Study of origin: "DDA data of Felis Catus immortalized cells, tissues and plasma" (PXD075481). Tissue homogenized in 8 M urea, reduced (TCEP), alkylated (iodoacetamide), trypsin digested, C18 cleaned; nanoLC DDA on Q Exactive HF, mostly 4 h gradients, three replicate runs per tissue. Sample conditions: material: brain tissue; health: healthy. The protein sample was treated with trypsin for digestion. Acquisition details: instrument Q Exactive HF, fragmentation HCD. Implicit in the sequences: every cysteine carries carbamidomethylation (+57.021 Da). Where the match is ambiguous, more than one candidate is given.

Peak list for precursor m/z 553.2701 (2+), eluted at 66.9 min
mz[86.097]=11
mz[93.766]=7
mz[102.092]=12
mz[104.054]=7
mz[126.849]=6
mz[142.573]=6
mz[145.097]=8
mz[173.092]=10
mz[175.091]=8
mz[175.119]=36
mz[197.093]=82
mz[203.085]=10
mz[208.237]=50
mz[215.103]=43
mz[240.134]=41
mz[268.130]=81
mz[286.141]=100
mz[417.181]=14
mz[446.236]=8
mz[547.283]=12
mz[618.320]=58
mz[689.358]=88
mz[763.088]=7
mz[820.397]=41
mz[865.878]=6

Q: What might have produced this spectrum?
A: [Acetyl]-ATAMAATAAER
Confidence: very strong

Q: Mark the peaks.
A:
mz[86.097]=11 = none
mz[93.766]=7 = none
mz[102.092]=12 = none
mz[104.054]=7 = M immonium
mz[126.849]=6 = none
mz[142.573]=6 = none
mz[145.097]=8 = int(TA-CO)
mz[173.092]=10 = int(TA)
mz[175.091]=8 = int(AM-CO)
mz[175.119]=36 = y1
mz[197.093]=82 = b2-H2O
mz[203.085]=10 = int(AM)
mz[208.237]=50 = none
mz[215.103]=43 = b2
mz[240.134]=41 = none
mz[268.130]=81 = b3-H2O
mz[286.141]=100 = b3
mz[417.181]=14 = b4
mz[446.236]=8 = y4
mz[547.283]=12 = y5
mz[618.320]=58 = y6
mz[689.358]=88 = y7
mz[763.088]=7 = none
mz[820.397]=41 = y8
mz[865.878]=6 = none